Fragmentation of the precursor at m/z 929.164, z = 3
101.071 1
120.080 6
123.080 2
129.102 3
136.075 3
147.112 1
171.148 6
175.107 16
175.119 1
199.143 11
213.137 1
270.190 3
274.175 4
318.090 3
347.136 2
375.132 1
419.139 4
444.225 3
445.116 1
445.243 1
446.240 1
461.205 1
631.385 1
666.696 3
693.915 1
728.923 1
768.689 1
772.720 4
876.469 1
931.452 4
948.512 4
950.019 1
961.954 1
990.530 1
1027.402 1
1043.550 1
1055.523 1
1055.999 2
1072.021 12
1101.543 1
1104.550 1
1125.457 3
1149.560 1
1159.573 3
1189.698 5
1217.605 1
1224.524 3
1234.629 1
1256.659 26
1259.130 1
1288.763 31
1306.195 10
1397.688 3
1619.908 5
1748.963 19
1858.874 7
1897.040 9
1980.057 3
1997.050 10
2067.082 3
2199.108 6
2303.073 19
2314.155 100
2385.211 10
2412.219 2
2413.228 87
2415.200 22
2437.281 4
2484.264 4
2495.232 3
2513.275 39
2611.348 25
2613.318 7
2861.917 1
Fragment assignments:
2314.155 b_21
2413.228 b_22
1288.763 b_12
1256.659 b_23 2+
2611.348 b_24
1748.963 b_16
175.107 y_2
199.143 internal VV
1997.050 b_18
1306.195 b_24 2+
171.148 internal VV-CO
2199.108 b_20
120.080 immonium F
1189.698 b_11
1619.908 b_15
274.175 y_3
948.512 b_17 2+
419.139 internal TSDD
1980.057 b_18-NH3
136.075 immonium Y
270.190 b_2
318.090 internal SDD
2495.232 b_23-NH3
2067.082 b_19-NH3
990.530 b_18-NH3 2+
728.923 b_14 2+
Putative peptide: IRKGPAPLNLEVPAYEFTSDDVVVVG
Assignment confidence: 0.99
PTMs: none
Molecular formula: C127H201N31O39
Theoretical neutral mass: 2784.4698 Da
Explained intensity: 66%
Cleavages seen: 13 of 25
From protein: Cytochrome b-c1 complex subunit Rieske, mitochondrial (Uqcrfs1, Q9CR68)
Residues whose order the peaks leave open: I1-R2, K3-E11, P13-A14, S19-D20, V25-G26

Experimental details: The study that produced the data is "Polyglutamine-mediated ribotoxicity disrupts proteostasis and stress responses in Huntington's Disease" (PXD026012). Organisms in this study: Homo sapiens and Mus musculus. Conditions of this sample: method: HCD, Orbitrap MS/MS peak list (MaxQuant). Digested with trypsin. Fragments with a clear isotope pattern were recalculated as singly charged ions.